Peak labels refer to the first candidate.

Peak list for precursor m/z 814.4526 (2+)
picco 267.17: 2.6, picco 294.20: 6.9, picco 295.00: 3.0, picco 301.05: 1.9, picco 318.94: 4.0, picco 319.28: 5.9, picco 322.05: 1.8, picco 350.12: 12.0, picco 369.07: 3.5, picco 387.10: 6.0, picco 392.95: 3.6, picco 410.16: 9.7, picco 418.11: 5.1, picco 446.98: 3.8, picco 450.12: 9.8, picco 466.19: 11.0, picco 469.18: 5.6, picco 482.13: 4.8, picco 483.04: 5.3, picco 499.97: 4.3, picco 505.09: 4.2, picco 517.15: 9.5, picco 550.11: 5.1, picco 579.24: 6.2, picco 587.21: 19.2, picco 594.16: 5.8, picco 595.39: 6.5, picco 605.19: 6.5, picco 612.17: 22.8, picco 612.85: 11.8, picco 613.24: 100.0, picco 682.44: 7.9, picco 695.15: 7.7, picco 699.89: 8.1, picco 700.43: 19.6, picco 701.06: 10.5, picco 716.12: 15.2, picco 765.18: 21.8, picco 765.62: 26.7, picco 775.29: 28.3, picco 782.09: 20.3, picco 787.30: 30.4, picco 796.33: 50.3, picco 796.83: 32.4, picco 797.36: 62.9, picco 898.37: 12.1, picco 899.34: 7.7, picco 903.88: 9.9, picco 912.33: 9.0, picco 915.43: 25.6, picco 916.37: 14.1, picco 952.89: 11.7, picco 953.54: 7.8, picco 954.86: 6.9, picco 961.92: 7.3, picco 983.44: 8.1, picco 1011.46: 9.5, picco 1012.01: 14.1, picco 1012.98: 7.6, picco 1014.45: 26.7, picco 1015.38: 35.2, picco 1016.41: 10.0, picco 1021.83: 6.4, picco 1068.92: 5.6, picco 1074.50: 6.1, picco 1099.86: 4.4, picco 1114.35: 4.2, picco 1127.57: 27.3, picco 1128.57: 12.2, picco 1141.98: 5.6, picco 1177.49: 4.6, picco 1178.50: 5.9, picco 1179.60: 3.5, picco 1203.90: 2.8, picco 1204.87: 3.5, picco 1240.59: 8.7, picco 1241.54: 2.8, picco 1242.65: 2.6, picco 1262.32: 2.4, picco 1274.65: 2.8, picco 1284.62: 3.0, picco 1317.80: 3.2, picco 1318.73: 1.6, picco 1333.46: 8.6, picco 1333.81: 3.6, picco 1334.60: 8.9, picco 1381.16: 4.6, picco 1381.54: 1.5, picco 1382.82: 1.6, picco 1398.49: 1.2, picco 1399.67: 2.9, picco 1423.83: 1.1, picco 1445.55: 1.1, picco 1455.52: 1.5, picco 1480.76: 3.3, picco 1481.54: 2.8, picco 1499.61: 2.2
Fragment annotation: 482.13: b4-H2O, 483.04: b4-NH3, 499.97: b4, 613.24: b5, 695.15: b6-NH3, 716.12: y6, 787.30: y7, 898.37: y8-H2O, 912.33: b8, 1015.38: y9, 1016.41: y9 iso1, 1240.59: y11-NH3, 1241.54: y11-NH3 iso1, 1334.60: b12, 1499.61: y13
Ranking:
1) QIEELVEAIVLPM[+15.9949]K, probability 0.95
Calculated mass: 1626.8902 Da
Explained intensity: 25%

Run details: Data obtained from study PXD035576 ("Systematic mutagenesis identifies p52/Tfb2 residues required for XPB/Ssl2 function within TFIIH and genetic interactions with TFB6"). The biological material was derived from Saccharomyces cerevisiae. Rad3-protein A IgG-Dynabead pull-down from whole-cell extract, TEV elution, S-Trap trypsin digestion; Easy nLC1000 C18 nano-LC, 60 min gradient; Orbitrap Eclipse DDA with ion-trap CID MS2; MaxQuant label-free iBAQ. Recorded for this sample: material: Rad3-protein A immunoprecipitate (TFIIH) from whole-cell extract; medium: CSM minus leucine; extract: IgG pull-down, TEV elution, trypsin digest. Digestion was done with trypsin. What were the spectra measured on? Orbitrap Eclipse. The fragment scans are low resolution (about ±0.5 m/z).